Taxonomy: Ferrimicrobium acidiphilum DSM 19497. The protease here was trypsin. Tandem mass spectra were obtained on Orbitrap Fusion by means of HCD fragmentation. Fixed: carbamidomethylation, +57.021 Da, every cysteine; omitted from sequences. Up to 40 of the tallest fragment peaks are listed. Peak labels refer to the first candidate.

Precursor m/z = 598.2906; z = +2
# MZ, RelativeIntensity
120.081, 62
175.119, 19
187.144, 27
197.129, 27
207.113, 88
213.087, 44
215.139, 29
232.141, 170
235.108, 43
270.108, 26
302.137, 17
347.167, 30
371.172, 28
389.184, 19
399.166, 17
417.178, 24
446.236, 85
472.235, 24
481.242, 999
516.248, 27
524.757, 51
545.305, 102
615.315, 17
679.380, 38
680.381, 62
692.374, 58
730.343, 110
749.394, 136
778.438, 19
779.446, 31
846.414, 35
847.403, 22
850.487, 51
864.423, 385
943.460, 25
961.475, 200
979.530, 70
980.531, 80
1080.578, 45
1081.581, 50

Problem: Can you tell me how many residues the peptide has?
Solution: 11 amino acid residues.

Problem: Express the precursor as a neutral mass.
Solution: By the relation M = (m/z − 1.00728) × 2, M is 1194.567 Da.

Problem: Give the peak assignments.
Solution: 175.119 (y1); 232.141 (y2); 347.167 (y3); 446.236 (y4); 545.305 (y5); 692.374 (y6); 749.394 (y7); 864.423 (y8); 961.475 (y9); 481.242 (y9 2+); 524.757 (y10 2+); 235.108 (b2); 846.414 (y8-H2O); 847.403 (y8-NH3); 943.460 (y9-H2O); 472.235 (y9-H2O 2+); 516.248 (y10-NH3 2+); 207.113 (a2); 213.087 (int. PN(deam)); 270.108 (int. PN(deam)G); 417.178 (int. PN(deam)GF); 615.315 (int. PN(deam)GFVV); 120.081 (immonium F)

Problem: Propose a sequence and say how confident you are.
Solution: FSPN(deam)GFVVDGR
Probability correct: 99%

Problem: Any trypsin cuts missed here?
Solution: None present.